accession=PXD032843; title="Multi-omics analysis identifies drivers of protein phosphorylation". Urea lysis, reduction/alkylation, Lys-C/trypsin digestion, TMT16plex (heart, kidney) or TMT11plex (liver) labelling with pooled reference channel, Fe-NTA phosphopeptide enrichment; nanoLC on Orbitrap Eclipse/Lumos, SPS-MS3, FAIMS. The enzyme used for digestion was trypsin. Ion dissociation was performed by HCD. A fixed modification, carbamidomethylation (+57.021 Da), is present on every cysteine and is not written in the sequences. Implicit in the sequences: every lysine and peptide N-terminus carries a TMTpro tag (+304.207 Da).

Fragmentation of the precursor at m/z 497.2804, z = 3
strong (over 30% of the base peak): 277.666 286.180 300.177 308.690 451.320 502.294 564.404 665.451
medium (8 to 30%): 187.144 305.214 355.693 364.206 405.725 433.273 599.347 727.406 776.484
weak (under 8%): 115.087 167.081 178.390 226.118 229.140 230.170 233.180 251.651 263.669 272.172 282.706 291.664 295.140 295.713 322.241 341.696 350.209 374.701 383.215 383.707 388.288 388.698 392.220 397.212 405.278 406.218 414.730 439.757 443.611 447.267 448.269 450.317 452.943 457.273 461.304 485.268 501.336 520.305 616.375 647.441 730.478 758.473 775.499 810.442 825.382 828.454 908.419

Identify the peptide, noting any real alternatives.
QS[Phospho]PQTLK [99%]

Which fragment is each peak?
282.706 = y2++, 305.214 = intact tag, 405.278 = a1, 433.273 = b1, 451.320 = y1, 502.294 = b2-H3PO4, 564.404 = y2, 599.347 = b3-H3PO4, 647.441 = y3-H2O, 665.451 = y3, 727.406 = b4-H3PO4, 775.499 = y4-H2O, 776.484 = y4-NH3, 825.382 = b4, 828.454 = b5-H3PO4, 908.419 = b5-H2O

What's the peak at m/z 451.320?
Peak m/z 451.320 -> y1: the last residue (K), charge 1+.